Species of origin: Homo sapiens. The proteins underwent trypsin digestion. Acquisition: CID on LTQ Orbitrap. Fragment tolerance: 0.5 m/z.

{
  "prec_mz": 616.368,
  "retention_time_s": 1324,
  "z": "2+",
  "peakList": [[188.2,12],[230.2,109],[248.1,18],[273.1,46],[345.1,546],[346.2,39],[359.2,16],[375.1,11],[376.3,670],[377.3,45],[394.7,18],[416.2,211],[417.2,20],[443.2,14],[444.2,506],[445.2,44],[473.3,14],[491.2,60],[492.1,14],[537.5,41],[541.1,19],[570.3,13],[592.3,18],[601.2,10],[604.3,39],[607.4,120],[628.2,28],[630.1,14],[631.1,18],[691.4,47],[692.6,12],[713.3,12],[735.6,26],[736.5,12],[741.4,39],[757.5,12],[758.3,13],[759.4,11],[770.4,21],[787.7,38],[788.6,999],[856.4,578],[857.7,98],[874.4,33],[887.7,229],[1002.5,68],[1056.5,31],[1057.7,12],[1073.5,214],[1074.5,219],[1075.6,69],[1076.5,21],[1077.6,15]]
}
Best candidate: (tmt)-DVPSLDK(tmt) [near certain, 99%]
Molecular formula: C49[13C]8H96N10[15N]2O17 | Intensity explained: 76% | Bonds covered: 6 of 6 | From protein: General transcription factor IIH subunit 4 (GTF2H4, Q92759) | Taxon: Homo sapiens
Annotated peaks: [(345.1, "b1"), (376.3, "y1"), (377.3, "y1 isotope"), (416.2, "a2"), (444.2, "b2"), (445.2, "b2 isotope"), (491.2, "y2"), (492.1, "y2 isotope"), (604.3, "y3"), (607.4, "p-H2O 2+"), (628.2, "b4"), (691.4, "y4"), (692.6, "y4 isotope"), (741.4, "b5"), (770.4, "y5-H2O"), (788.6, "y5"), (856.4, "b6"), (887.7, "y6")]